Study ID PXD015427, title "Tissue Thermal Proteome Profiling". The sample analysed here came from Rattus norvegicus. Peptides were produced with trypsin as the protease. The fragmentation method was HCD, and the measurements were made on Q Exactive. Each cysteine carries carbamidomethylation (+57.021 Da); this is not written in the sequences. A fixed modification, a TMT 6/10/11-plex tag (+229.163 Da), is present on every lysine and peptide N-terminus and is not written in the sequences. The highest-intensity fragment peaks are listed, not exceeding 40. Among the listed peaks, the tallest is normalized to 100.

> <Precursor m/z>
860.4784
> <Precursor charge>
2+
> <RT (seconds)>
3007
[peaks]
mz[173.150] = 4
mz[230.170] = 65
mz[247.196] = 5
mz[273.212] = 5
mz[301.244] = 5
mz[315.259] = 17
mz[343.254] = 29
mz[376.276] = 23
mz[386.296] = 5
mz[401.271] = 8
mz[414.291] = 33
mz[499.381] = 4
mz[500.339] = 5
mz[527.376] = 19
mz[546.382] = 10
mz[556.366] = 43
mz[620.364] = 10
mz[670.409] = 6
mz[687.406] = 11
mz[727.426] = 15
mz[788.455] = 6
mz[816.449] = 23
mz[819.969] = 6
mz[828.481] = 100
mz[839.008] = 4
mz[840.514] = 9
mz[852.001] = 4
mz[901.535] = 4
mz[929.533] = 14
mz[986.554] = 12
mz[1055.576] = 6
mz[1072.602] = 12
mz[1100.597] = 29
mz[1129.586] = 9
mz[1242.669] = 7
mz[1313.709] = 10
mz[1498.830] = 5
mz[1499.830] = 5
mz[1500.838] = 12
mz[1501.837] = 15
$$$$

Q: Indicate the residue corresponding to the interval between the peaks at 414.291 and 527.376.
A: The separation is 113.085, consistent with leucine or isoleucine (L/I) at residue mass 113.084.

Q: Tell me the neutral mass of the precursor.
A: Computed: 1718.942 Da. Method: (m/z − 1.00728) × 2.

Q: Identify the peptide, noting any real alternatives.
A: LALCELGNPM[Oxidation]K
Chance of being right: 0.99
Not ruled out: none found

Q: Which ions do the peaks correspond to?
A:
* 376.276 = y1+
* 620.364 = y3+
* 343.254 = b1+
* 414.291 = b2+
* 527.376 = b3+
* 687.406 = b4+
* 816.449 = b5+
* 929.533 = b6+
* 986.554 = b7+
* 1100.597 = b8+
* 556.366 = y3-CH4SO+
* 670.409 = y4-CH4SO+
* 727.426 = y5-CH4SO+
* 840.514 = y6-CH4SO+
* 1129.586 = y8-CH4SO+
* 1242.669 = y9-CH4SO+
* 1313.709 = y10-CH4SO+
* 315.259 = a1+
* 386.296 = a2+
* 499.381 = a3+
* 788.455 = a5+
* 901.535 = a6+
* 1072.602 = a8+
* 828.481 = parent-CH4SO++
* 230.170 = whole tag

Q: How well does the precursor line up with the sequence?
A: Referenced to the computed m/z of 860.4805, the error is -2.5 ppm.

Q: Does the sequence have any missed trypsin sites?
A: Zero.